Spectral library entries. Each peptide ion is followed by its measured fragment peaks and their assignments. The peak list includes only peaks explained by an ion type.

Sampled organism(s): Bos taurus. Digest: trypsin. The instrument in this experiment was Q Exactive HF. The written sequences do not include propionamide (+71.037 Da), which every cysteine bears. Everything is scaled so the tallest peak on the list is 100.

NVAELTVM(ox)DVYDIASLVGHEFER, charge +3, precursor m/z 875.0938
[
186.124 / 100 (a2)
214.118 / 83 (b2)
285.155 / 37 (b3)
414.194 / 32 (b4)
774.357 / 58 (y6)
873.425 / 24 (y7)
948.947 / 22 (y16^2+)
986.520 / 23 (y8)
1073.538 / 54 (y9)
1144.573 / 62 (y10)
1257.657 / 25 (y11)
1372.692 / 34 (y12)
1535.754 / 49 (y13)
1634.803 / 22 (y14)
]
Assignment confidence: 99%